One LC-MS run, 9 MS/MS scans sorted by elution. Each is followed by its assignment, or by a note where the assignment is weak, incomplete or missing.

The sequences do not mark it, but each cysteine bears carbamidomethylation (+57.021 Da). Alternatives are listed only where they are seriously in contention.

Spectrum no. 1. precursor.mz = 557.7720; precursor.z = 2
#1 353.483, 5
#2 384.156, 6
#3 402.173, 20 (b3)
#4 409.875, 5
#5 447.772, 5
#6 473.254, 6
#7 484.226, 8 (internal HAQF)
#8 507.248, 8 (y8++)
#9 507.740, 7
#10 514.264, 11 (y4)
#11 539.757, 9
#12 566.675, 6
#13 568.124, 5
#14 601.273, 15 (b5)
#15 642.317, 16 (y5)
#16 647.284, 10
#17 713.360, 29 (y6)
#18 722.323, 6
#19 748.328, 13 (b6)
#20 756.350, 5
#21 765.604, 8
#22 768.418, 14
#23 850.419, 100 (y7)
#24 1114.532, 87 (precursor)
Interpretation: TYHAQFYGK (0.99)
Error: +4.6 ppm; Matched intensity: 76%; Protein: glucan endo-1,3-beta-D-glucosidase (P43SY_012118, A0AAD5LTQ3); Precursor neutral mass: 1113.529 Da

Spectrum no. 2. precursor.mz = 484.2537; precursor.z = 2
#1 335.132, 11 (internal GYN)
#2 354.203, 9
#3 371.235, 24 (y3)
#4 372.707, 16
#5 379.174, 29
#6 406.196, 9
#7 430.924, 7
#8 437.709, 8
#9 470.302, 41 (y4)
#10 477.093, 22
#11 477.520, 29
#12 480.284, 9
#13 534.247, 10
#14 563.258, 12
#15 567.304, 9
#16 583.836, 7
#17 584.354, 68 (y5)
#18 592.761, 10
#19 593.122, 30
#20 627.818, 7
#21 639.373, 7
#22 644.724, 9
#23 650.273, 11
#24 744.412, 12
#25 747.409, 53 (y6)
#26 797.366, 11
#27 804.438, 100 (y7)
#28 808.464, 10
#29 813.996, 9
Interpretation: YGYNVVPR (0.95)
Error: +0.5 ppm; Matched intensity: 50%; Protein: Uncharacterized protein (P43SY_010145, A0AAD5M8X6); Precursor neutral mass: 966.493 Da

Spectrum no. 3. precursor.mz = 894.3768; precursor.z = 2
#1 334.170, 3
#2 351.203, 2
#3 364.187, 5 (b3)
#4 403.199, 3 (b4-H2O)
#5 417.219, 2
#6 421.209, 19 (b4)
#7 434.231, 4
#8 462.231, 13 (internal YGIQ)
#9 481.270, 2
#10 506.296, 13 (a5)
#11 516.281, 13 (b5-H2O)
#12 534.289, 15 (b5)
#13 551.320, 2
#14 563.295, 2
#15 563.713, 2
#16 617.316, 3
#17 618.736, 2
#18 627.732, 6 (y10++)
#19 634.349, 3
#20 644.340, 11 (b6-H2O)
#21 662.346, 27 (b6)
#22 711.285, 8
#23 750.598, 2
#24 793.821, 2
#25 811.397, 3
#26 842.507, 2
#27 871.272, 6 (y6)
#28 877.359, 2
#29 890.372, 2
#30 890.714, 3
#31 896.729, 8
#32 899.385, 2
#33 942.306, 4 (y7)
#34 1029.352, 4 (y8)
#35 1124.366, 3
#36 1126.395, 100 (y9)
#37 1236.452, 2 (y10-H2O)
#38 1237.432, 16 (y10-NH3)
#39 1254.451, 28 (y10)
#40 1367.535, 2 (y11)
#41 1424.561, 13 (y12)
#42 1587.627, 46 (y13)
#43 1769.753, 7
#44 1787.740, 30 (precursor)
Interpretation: TVYGIQPSACCDECK (0.99)
Error: +3.7 ppm; Matched intensity: 84%; Protein: Apple domain-containing protein (P43SY_011632, A0AAD5L558); Precursor neutral mass: 1786.739 Da

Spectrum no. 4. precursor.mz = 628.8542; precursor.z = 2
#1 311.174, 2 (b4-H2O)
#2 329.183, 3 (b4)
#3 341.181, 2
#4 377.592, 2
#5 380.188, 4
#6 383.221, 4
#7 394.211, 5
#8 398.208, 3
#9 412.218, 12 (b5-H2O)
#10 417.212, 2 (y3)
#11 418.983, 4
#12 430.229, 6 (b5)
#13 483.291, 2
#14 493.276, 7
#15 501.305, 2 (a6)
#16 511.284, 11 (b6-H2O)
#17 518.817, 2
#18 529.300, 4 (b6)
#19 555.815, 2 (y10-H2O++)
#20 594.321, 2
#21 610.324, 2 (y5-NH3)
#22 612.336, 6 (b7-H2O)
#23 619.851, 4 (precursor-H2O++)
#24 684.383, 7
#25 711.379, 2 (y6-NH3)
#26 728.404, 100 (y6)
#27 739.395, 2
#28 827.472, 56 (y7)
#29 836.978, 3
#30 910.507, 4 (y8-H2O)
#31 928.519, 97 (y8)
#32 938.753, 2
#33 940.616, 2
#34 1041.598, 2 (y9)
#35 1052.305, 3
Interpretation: AGSITVTPLNQR (0.90)
Error: +4.3 ppm; Matched intensity: 85%; Protein: glucan 1,4-alpha-glucosidase (P43SY_011123, A0AAD5Q4I3); Precursor neutral mass: 1255.694 Da

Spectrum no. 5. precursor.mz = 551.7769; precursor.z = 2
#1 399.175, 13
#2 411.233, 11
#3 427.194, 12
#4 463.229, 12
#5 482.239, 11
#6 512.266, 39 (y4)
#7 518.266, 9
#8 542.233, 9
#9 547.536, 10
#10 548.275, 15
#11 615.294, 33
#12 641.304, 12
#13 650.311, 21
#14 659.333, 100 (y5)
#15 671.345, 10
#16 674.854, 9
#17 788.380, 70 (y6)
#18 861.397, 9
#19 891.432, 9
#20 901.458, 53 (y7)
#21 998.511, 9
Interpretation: SNLEFTYTK (0.90)
Error: +4.5 ppm; Matched intensity: 55%; Protein: alpha-glucosidase (P43SY_005707, A0AAD5QAT4); Precursor neutral mass: 1101.539 Da

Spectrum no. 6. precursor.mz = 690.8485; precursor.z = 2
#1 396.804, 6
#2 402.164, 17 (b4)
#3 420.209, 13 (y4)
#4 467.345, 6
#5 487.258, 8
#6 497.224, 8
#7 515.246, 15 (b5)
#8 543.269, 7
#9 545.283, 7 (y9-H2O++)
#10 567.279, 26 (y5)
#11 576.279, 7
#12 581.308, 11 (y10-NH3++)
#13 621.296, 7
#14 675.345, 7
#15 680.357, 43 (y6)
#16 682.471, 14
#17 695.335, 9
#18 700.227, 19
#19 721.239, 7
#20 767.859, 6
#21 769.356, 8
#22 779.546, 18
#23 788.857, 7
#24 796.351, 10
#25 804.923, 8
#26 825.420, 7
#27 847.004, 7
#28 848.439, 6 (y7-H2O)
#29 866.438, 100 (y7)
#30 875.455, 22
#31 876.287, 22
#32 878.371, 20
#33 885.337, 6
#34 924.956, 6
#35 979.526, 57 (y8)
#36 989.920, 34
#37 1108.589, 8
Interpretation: SDAQLWLFDSAK (0.90)
Error: +7.5 ppm; Matched intensity: 50%; Protein: glucan endo-1,3-beta-D-glucosidase (P43SY_008208, A0AAD5LZV6); Precursor neutral mass: 1379.682 Da

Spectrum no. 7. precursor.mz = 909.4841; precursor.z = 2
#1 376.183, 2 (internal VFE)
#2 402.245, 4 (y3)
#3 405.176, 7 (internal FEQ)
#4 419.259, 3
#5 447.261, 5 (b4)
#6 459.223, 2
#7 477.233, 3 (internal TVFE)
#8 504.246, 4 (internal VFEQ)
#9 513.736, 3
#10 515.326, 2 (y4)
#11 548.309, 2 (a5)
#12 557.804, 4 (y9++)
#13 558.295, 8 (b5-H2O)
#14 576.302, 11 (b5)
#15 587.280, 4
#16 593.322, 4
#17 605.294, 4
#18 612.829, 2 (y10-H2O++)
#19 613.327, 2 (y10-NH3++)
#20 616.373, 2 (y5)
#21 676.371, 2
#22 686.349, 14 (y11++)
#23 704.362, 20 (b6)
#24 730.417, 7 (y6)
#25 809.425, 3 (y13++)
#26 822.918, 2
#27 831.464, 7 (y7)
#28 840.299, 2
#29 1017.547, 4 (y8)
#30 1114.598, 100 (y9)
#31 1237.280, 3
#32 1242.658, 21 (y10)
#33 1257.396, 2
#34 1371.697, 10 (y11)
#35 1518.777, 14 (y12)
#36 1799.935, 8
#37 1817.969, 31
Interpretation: VTVFEQPWTNTLQVR (0.99)
Error: +3.6 ppm; Matched intensity: 79%; Protein: AB hydrolase-1 domain-containing protein (P43SY_003478, A0AAD5LNI1); Precursor neutral mass: 1816.954 Da

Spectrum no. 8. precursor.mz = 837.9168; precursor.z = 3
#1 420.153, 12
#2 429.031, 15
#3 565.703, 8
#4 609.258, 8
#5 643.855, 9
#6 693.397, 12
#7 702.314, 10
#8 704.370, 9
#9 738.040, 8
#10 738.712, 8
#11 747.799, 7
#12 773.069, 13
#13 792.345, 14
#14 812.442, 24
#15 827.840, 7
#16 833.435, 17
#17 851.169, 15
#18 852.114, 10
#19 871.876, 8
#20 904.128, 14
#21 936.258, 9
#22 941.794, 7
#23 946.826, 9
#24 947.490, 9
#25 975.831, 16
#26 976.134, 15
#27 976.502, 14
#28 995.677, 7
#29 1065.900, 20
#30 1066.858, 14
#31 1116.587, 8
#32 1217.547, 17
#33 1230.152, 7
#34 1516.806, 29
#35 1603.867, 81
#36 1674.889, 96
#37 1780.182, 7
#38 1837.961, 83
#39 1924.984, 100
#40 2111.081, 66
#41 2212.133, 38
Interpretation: no confident match
Precursor neutral mass: 2510.729 Da

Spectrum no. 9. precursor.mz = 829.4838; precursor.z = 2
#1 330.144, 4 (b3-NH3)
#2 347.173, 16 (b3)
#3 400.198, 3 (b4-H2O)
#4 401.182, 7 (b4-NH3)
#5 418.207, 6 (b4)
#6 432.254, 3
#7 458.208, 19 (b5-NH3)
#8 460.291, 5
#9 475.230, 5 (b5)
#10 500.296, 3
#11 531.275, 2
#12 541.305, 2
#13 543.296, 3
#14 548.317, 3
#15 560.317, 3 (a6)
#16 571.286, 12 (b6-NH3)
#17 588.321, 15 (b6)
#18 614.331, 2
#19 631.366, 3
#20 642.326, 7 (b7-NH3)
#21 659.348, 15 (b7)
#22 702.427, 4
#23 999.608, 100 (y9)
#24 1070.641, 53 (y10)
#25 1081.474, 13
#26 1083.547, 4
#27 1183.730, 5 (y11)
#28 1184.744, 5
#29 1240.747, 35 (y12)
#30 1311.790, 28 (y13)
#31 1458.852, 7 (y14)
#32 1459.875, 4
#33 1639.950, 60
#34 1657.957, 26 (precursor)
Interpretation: QAFAGLAPTVLESLLK (0.90)
Error: +4.8 ppm; Matched intensity: 76%; Protein: S1/P1 nuclease (P43SY_002586, A0AAD5LTQ2); Precursor neutral mass: 1656.953 Da

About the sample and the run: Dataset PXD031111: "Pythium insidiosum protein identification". The sample originates from Pythium sp. PV So7. The study profiles the secreted/extracellular proteome (secretome) of the human and animal pathogenic oomycete Pythium insidiosum, strain Pi-S, a clinical isolate. Cell-free culture filtrates from cultures grown at ambient (25 °C) and body (37 °C) temperature were analysed in duplicate to find temperature-responsive secreted proteins. Cell-free culture filtrate from Sabouraud dextrose broth cultures (7 days), concentrated, separated by SDS-PAGE, gel lanes cut and in-gel trypsin digested; nano-LC C18 (45 min gradient), micrOTOF-Q II data-dependent MS/MS; Mascot search against the Pi-S genome. Sample conditions: strain: Pi-S; material: cell-free culture filtrate; medium: Sabouraud dextrose broth; time: 7 days; treatment: 25 °C (ambient temperature). Proteins were cut into peptides with trypsin. The experiment used Bruker Daltonics micrOTOF series as its mass spectrometer.